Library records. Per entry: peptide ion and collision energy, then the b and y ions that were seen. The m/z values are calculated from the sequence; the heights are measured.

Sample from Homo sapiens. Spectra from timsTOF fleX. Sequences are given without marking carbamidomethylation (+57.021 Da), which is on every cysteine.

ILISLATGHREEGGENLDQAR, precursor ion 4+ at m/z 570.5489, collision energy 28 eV
246.156,141[y2+]  358.688,505[y6++]  374.215,174[y3+]  427.292,202[b4+]  489.242,999[y4+]
596.346,212[b11++]  602.326,174[y5+]  660.867,249[b12++]  689.378,172[b13++]  716.369,310[y6+]
755.853,148[y13++]  782.410,432[b15++]  784.364,317[y14++]  834.888,531[y15++]  839.431,343[b16++]
870.406,588[y16++]  895.973,172[b17++]  902.433,197[y8+]  906.541,66[b9+]  926.948,233[y17++]
953.487,82[b18++]  959.454,263[y9+]  970.464,534[y18++]  1017.516,165[b19++]  1027.006,125[y19++]
1217.539,247[y11+]

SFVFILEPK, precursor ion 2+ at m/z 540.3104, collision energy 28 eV
235.108,243[b2+]  244.166,539[y2+]  334.176,266[b3+]  373.208,194[y3+]  481.245,300[b4+]
486.292,133[y4+]  594.329,194[b5+]  599.376,414[y5+]  707.413,243[b6+]  746.445,999[y6+]
845.513,946[y7+]

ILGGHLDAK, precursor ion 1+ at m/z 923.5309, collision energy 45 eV
333.177,403[y3+]  446.261,238[y4+]  478.277,222[b5+]  583.320,266[y5+]  591.361,649[b6+]
640.341,250[y6+]  697.363,564[y7+]  706.388,999[b7+]  777.425,818[b8+]  810.447,254[y8+]

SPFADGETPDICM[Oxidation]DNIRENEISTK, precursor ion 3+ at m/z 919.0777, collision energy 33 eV
332.160,976[b3+]  335.193,999[y3+]  448.277,769[y4+]  518.225,678[b5+]  575.246,517[b6+]
805.336,597[b8+]  869.909,368[y14++]  975.948,964[y16++]  1119.504,987[y19++]  1130.500,517[b11+]
1177.018,723[y20++]  1212.536,632[y21++]

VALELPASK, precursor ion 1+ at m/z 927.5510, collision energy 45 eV
284.197,999[b3+]  402.235,413[y4+]  413.239,694[b4+]  515.319,206[y5+]  526.324,248[b5+]
644.361,421[y6+]  757.445,413[y7+]

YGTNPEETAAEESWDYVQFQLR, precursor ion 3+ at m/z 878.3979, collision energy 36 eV
288.203,148[y2+]  322.140,191[b3+]  346.198,307[y5++]  416.262,393[y3+]  436.183,366[b4+]
477.264,381[y7++]  533.235,314[b5+]  563.330,578[y4+]  627.817,270[y9++]  662.278,77[b6+]
671.333,243[y10++]  691.389,999[y5+]  735.854,141[y11++]  790.457,286[y6+]  791.321,301[b7+]
800.376,246[y12++]  871.413,350[y14++]  892.368,224[b8+]  953.520,267[y7+]  963.405,126[b9+]
986.458,249[y16++]  1034.443,747[b10+]  1068.547,501[y8+]  1099.505,169[y18++]  1163.485,252[b11+]
1254.627,83[y9+]  1292.528,117[b12+]  1341.659,34[y10+]  1379.560,252[b13+]  1470.701,114[y11+]
1565.639,209[b14+]  1680.666,191[b15+]